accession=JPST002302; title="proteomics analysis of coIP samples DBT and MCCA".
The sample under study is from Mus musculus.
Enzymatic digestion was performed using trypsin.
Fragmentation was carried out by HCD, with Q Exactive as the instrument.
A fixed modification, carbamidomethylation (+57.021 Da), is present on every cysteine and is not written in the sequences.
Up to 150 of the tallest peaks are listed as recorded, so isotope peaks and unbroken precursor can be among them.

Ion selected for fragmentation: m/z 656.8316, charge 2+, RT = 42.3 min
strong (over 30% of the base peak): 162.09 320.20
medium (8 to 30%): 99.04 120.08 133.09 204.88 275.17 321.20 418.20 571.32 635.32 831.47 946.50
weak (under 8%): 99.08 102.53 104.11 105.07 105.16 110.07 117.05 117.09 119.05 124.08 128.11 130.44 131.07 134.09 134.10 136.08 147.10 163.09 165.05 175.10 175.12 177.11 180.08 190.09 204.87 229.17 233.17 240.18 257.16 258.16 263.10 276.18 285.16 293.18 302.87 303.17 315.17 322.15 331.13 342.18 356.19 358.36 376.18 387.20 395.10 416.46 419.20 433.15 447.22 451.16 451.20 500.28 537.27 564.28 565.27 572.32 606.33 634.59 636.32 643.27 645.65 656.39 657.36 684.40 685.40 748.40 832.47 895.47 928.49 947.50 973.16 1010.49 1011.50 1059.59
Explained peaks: 175.12 = y1 +R; 322.15 = y2 +M(ox); 451.20 = y3 +E; 564.28 = y4 +I; 635.32 = y5 +A; 748.40 = y6 +L; 895.47 = y7 +F; 1010.49 = y8 +D; 190.09 = b1 +(ac)-F; 303.17 = b2 +I; 418.20 = b3 +D; 565.27 = b4 +F; 258.16 = y2-CH4SO; 387.20 = y3-CH4SO; 500.28 = y4-CH4SO; 571.32 = y5-CH4SO; 684.40 = y6-CH4SO; 831.47 = y7-CH4SO; 946.50 = y8-CH4SO; 1059.59 = y9-CH4SO; 285.16 = b2-H2O; 162.09 = a1; 275.17 = a2; 537.27 = a4; 376.18 = IDF internal; 447.22 = DFLA internal; 120.08 = immonium F; 163.09 = a1 isotope; 276.18 = a2 isotope; 419.20 = b3 isotope; 572.32 = y5-CH4SO isotope; 636.32 = y5 isotope; 685.40 = y6-CH4SO isotope; 832.47 = y7-CH4SO isotope; 947.50 = y8-CH4SO isotope; 1011.50 = y8 isotope
Assignment: (ac)-FIDFLAIEM(ox)R (strong)
Elemental formula: C61H93N13O17S
Precursor error: -3.5 ppm
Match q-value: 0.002
Protein match: Laminin subunit alpha-2 (Lama2, Q60675)
Protein positions: 2187-2196
Neutral mass: 1311.649 Da